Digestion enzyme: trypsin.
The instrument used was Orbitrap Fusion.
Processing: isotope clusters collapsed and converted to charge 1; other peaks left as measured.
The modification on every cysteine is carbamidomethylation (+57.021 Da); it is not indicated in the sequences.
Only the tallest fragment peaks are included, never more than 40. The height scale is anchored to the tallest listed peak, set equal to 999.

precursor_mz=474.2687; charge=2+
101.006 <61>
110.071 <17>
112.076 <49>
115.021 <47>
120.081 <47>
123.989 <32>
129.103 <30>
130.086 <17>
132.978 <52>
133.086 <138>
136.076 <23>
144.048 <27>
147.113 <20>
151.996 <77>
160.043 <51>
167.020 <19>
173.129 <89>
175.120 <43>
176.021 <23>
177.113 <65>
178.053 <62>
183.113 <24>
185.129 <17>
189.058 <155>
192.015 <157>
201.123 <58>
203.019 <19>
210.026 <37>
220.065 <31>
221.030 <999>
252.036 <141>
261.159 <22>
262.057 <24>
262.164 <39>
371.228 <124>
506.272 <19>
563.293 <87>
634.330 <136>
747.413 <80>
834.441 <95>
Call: ISLAGSRPF
Conf.: very high, 99%
Other possibilities: none found
PTMs: none
Chemical formula: C43H70N12O12
Precursor error: -0.8 ppm
Matched intensity: 20%
Cleavages seen: 5 of 8
Measured neutral mass: 946.523 Da
Order taken from the database: S6-F9
Fragment annotation:
101.006 <61> "n/a"
110.071 <17> "n/a"
112.076 <49> "n/a"
115.021 <47> "n/a"
120.081 <47> "immonium F"
123.989 <32> "n/a"
129.103 <30> "n/a"
130.086 <17> "n/a"
132.978 <52> "n/a"
133.086 <138> "n/a"
136.076 <23> "n/a"
144.048 <27> "n/a"
147.113 <20> "n/a"
151.996 <77> "n/a"
160.043 <51> "n/a"
167.020 <19> "n/a"
173.129 <89> "a2"
175.120 <43> "n/a"
176.021 <23> "n/a"
177.113 <65> "n/a"
178.053 <62> "n/a"
183.113 <24> "b2-H2O"
185.129 <17> "n/a"
189.058 <155> "n/a"
192.015 <157> "n/a"
201.123 <58> "b2"
203.019 <19> "n/a"
210.026 <37> "n/a"
220.065 <31> "n/a"
221.030 <999> "n/a"
252.036 <141> "n/a"
261.159 <22> "n/a"
262.057 <24> "n/a"
262.164 <39> "n/a"
371.228 <124> "n/a"
506.272 <19> "y4"
563.293 <87> "y5"
634.330 <136> "y6"
747.413 <80> "y7"
834.441 <95> "y8"